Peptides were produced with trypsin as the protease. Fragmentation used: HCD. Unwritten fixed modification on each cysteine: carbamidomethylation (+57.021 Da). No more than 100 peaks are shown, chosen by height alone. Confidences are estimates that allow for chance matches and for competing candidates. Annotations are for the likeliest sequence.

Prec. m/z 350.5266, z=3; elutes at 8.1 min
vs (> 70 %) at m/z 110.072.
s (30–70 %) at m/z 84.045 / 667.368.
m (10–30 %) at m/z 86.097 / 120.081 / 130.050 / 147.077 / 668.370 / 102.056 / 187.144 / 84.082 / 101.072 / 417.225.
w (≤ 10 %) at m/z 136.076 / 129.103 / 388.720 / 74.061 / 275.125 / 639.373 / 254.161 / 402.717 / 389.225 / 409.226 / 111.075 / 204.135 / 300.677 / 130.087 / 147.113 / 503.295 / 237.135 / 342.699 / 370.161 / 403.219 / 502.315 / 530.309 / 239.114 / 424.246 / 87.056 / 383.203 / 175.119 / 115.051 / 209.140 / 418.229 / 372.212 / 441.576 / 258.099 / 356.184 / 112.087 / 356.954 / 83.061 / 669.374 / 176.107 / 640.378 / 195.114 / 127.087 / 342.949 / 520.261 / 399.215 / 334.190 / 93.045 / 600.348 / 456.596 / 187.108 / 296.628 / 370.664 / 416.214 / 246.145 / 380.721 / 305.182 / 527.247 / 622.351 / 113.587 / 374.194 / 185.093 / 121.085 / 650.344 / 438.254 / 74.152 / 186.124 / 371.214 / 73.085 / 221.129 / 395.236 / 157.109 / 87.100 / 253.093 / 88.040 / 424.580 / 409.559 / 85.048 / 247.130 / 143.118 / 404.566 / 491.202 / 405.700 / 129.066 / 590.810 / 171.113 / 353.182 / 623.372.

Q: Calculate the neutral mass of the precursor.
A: The neutral mass is 1048.558 Da, from (m/z − 1.00728) × 3.

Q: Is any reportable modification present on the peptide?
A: No.

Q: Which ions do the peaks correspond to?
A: 84.045 = Q-NH3 immonium, 85.048 = Q-NH3 immonium 13C, 86.097 = L/I immonium, 87.100 = L/I immonium 13C, 101.072 = Q immonium, 110.072 = H immonium, 111.075 = H immonium 13C, 112.087 = R-NH3 immonium, 129.066 = y1-H2O, 130.050 = y1-NH3, 136.076 = Y immonium, 147.077 = y1, 237.135 = b2-NH3, 246.145 = y2, 247.130 = int. HH-CO, 254.161 = b2, 275.125 = int. HH, 334.190 = b5++, 374.194 = int. HHV, 383.203 = y3, 399.215 = b3-H2O, 402.717 = b6++, 403.219 = b6++ 13C, 417.225 = b3, 418.229 = b3 13C, 502.315 = a4, 520.261 = y4, 530.309 = b4, 639.373 = a5, 640.378 = a5 13C, 650.344 = b5-NH3, 667.368 = b5, 668.370 = b5 13C, 669.374 = b5 13C2

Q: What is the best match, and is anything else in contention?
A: RPYIHHVQ
Match confidence: very strong

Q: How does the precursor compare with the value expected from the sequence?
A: The expected m/z is 350.5262, making the error +1.3 ppm.

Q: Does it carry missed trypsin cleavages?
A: Zero.

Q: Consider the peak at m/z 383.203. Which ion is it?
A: The signal at m/z 383.203 corresponds to y3, namely the last 3 residues (HVQ), charge 1+.

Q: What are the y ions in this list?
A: y1, y2, y3 and y4.